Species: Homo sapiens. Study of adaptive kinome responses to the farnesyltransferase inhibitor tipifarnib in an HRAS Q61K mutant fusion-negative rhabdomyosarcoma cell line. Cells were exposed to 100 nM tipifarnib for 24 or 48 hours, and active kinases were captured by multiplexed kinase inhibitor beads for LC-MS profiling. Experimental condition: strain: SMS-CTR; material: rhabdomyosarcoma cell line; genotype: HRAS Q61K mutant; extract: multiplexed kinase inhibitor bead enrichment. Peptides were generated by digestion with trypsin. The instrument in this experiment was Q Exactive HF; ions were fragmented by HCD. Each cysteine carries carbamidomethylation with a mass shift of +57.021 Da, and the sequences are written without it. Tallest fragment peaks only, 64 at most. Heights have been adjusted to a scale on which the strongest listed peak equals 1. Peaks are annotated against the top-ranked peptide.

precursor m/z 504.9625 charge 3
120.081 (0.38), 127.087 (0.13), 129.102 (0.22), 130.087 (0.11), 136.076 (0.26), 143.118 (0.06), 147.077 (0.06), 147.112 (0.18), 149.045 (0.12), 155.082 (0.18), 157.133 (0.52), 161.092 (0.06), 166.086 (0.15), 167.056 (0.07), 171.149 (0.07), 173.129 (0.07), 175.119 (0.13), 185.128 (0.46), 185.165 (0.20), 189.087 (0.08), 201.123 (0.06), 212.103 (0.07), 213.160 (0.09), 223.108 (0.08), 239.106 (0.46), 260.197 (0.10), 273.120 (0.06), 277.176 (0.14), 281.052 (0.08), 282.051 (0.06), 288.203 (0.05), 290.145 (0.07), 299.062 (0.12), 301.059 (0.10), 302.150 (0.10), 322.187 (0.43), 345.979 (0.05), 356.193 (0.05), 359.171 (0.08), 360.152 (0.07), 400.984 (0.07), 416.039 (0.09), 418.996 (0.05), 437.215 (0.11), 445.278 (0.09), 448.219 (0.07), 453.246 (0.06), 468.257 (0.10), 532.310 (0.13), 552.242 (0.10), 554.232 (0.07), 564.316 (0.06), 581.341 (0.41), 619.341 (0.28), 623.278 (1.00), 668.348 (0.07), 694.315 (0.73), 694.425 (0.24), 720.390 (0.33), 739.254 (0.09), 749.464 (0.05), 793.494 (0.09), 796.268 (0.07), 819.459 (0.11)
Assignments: y1 147.112; y2 260.197; y4 445.278; y5 532.310; y6 619.341; y7 720.390; y8 819.459; b4 468.257; b5 581.341; b6 694.425; b7 793.494; y1-H2O 129.102; y1-NH3 130.087; b5-NH3 564.316; int(SGQ) 273.120; int(QNI) 356.193; int(SSGQ) 360.152; int(PQNI) 453.246
Candidates:
1. KPQNILVTSSGQIK | secure, 99%
Modified residues: none
Molecular formula: C66H117N19O21
Mass error: -1.0 ppm
Explained intensity: 26%
Protein match: Cyclin-dependent kinase 6 (CDK6, Q00534)
Species: Homo sapiens
Cleavage: one end was not made by the enzyme
Residues the ladder does not order: K1-N4, G11-Q12